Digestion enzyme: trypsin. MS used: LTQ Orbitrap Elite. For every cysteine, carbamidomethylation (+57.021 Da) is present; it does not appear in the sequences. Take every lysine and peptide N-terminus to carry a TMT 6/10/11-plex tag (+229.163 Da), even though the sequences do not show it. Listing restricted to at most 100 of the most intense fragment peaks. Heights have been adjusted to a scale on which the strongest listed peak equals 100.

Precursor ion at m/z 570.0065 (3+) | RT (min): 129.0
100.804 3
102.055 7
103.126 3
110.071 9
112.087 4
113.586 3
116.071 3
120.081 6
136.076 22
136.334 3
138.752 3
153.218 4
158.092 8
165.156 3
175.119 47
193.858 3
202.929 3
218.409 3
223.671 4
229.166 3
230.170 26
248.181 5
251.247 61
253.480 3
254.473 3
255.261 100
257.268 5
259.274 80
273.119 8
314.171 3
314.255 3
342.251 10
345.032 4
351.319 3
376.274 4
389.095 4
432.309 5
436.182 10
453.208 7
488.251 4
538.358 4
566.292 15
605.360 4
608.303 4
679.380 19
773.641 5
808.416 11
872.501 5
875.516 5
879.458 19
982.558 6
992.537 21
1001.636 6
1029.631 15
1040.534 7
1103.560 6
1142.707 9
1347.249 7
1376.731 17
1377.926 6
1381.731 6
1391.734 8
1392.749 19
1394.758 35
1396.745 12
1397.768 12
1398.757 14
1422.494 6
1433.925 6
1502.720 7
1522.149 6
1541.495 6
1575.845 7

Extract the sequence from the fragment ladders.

Precursor m/z 570.0065 at 3+ works out to 1706.998 Da neutral mass.

y ladder as read from the C-terminus, with water plus a proton (19.018) as the base:
y1 175.119: +156.101 = R
y3 453.208: +278.089 = a gap that fits D + Y, or F + M, or M + M(+15.99) (order open)
y4 566.292: +113.084 = L/I
y5 679.380: +113.088 = L/I
y6 808.416: +129.036 = E
y7 879.458: +71.042 = A
y8 992.537: +113.079 = L/I
The whole peptide (MH+) lies 715.47 above the last y ion, matching a gap that fits E + K(+229.16), after taking off the terminal +229.16 (order open)

b ladder as read from the N-terminus, with a proton (1.007) as the base:
b? 1029.631: +1028.624 = an unread stretch
b? 1142.707: +113.076 = L/I

Result: [gap 715.47]LAELL[gap 278.089]R, incomplete where a mass is shown. Each L may be isoleucine.

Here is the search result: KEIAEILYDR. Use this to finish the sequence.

715.47: (tmt)-K(tmt)E, 715.463 by calculation
278.089: YD, 278.090 by calculation
Total: 1706.997 Da calculated, 1706.998 Da from the precursor.

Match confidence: 99%
Peak annotations: 102.055 imm E | 112.087 imm R-NH3 | 136.076 imm Y | 158.092 y1-NH3 | 175.119 y1 | 230.170 whole tag | 273.119 y2-NH3 | 314.171 int EIA | 436.182 y3-NH3 | 453.208 y3 | 566.292 y4 | 679.380 y5 | 808.416 y6 | 879.458 y7 | 992.537 y8 | 1001.636 a5 | 1029.631 b5 | 1103.560 y9-H2O | 1142.707 b6